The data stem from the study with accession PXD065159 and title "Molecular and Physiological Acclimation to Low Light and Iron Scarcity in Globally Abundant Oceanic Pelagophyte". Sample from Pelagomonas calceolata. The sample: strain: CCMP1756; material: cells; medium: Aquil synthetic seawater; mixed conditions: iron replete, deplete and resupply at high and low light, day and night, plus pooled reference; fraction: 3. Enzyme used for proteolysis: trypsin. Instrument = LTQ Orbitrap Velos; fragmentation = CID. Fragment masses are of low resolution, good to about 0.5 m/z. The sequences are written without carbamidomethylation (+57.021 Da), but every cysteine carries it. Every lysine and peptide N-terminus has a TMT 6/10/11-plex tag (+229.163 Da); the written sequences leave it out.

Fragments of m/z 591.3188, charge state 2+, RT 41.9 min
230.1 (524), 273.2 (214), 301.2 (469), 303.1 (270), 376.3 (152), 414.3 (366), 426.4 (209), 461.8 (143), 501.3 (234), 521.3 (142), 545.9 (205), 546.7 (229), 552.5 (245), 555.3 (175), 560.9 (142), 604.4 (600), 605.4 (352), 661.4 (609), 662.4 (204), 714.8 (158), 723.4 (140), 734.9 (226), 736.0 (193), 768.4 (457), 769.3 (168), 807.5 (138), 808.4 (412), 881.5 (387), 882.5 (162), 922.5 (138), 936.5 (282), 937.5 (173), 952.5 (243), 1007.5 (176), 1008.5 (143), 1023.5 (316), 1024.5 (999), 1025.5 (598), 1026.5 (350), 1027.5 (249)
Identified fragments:
| m/z | ion |
|---|---|
| 521.3 | y4+ |
| 768.4 | y6+ +SC |
| 881.5 | y7+ +I |
| 301.2 | b1+ +A |
| 414.3 | b2+ +I |
| 501.3 | b3+ +S |
| 661.4 | b4+ +C |
| 808.4 | b5+ +F |
| 936.5 | b6+ +Q |
| 1007.5 | b7+ +A |
| 273.2 | a1+ |
| 662.4 | b4+ isotope |
| 769.3 | y6+ isotope |
| 882.5 | y7+ isotope |
| 937.5 | b6+ isotope |
| 1008.5 | b7+ isotope |
Shortlist: {"AISCFQAR": 0.99}
Modifications: only the fixed ones; Precursor error: +0.4 ppm; Explained intensity: 40%; Bonds covered: 7 of 7; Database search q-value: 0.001; Protein match: Myosin motor domain-containing protein (PECAL_4P17010, A0A8J2WZ95); Residues: 899-906; Organism: Pelagomonas calceolata